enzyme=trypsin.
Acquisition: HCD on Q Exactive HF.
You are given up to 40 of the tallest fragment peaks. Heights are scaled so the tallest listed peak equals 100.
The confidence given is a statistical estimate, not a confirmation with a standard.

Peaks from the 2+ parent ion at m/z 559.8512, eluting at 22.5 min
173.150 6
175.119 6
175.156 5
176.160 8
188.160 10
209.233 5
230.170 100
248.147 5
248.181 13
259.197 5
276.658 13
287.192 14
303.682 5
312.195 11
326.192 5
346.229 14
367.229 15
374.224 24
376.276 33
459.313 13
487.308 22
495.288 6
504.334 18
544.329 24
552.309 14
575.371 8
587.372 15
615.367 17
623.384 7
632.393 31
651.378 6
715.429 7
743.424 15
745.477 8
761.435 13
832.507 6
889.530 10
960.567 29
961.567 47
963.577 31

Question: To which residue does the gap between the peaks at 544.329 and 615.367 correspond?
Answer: Subtraction gives 71.038, which matches the residue mass of alanine (A) (71.037).

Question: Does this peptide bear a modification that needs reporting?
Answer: Yes. Modification list: a TMT 6/10/11-plex tag on the N-terminus and a TMT 6/10/11-plex tag on K7.

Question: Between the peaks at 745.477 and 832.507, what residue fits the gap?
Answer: That is a gap of 87.030, so it matches serine (S) (residue mass 87.032).

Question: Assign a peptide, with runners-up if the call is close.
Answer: (tmt)-GSLGAQK(tmt) - 99%

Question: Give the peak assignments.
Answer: 376.276 y1 | 504.334 y2 | 575.371 y3 | 632.393 y4 | 745.477 y5 | 832.507 y6 | 287.192 b1 | 374.224 b2 | 487.308 b3 | 544.329 b4 | 615.367 b5 | 743.424 b6 | 259.197 a1 | 346.229 a2 | 459.313 a3 | 587.372 a5 | 715.429 a6 | 230.170 cleaved tag

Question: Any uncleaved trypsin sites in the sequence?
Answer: No.

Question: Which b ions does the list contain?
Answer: b1, b2, b3, b4, b5 and b6.

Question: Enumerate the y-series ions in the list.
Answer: y1, y2, y3, y4, y5 and y6.

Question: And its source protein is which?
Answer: ADP-ribosylation factor GTPase-activating protein 3 (ARFGAP3, Q9NP61), residues 230 to 236.